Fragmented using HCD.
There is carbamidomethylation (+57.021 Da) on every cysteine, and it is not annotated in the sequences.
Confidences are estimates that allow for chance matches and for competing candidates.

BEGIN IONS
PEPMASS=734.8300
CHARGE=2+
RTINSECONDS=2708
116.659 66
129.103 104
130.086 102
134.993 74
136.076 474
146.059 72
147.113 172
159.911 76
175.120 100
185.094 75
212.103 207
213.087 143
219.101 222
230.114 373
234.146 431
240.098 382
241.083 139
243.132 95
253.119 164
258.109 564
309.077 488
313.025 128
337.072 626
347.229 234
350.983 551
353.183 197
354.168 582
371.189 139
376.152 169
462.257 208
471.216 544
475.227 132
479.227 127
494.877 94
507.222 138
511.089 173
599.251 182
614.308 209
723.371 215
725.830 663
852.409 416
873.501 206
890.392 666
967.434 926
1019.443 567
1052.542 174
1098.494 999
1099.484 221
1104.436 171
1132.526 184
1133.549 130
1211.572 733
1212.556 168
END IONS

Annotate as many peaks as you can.
1098.494 (y9) | 967.434 (y8) | 1211.572 (y10) | 725.830 (p-H2O²⁺) | 354.168 (b3-NH3) | 258.109 (b2) | 234.146 (y2) | 852.409 (y7) | 240.098 (b2-H2O) | 230.114 (a2) | 347.229 (y3) | 723.371 (y6) | 462.257 (y4) | 353.183 (b3-H2O) | 599.251 (b5-H2O) | 147.113 (y1) | 1104.436 (b9-H2O) | 371.189 (b3) | 241.083 (b2-NH3) | 129.103 (y1-H2O) | 130.086 (y1-NH3) | 243.132 (EL internal)

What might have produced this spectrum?
QELMDENFDLSK
Est. probability: 90%
Competing matches: nothing close

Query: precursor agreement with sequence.
The m/z should be 734.8349 in theory, so the error is -6.6 ppm.

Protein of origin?
Calcium-binding and coiled-coil domain-containing protein 2 (CALCOCO2, Q13137), residues 301 to 312.

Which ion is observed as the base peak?
mz=1098.494; ion=y9; description=the last 9 residues (MDENFDLSK), charge 1+